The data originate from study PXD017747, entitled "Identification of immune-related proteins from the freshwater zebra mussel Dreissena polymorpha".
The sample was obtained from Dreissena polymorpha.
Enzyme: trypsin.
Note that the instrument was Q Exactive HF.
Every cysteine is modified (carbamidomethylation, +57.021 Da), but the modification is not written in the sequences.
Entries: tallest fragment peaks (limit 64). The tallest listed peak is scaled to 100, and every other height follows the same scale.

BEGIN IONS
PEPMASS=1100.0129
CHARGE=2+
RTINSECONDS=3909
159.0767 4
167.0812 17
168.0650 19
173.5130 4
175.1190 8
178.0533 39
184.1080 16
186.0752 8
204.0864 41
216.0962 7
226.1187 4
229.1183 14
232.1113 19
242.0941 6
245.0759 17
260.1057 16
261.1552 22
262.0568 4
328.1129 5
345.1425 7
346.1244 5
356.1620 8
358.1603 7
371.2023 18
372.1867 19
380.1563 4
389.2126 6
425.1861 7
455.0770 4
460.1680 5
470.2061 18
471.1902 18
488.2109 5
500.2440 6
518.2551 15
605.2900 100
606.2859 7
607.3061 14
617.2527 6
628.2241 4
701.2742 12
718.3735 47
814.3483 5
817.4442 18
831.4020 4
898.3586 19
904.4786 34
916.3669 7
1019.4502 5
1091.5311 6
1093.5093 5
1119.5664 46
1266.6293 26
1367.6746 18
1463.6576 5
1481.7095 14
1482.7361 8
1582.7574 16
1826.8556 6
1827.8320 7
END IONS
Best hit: QMLDETNTFSQSVISEQNK
Confidence: 99%
Elemental formula: C91H147N25O36S
Monoisotopic mass: 2198.0161 Da
Mass error: -2.2 ppm
Cleavages seen: 15 of 18
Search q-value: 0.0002
Observed mass: 2198.011 Da
Assigned peaks:
m/z 216.10: int TN
m/z 229.12: int LD
m/z 232.11: a2
m/z 242.09: b2-H2O
m/z 245.08: int DE
m/z 260.11: b2
m/z 261.16: y2
m/z 328.11: int DET-H2O
m/z 345.14: int ETN
m/z 346.12: int DET
m/z 356.16: b3-NH3
m/z 358.16: int LDE
m/z 371.20: y3-H2O
m/z 372.19: y3-NH3
m/z 389.21: y3
m/z 460.17: int DETN
m/z 470.21: b4-H2O
m/z 471.19: b4-NH3
m/z 488.21: b4
m/z 500.24: y4-H2O
m/z 518.26: y4
m/z 605.29: y5
m/z 617.25: b5
m/z 701.27: b6-NH3
m/z 718.37: y6
m/z 814.35: b7-H2O
m/z 817.44: y7
m/z 904.48: y8
m/z 916.37: b8-NH3
m/z 1119.57: y10
m/z 1266.63: y11
m/z 1367.67: y12
m/z 1463.66: b13-H2O
m/z 1481.71: y13
m/z 1582.76: y14
m/z 1826.86: y16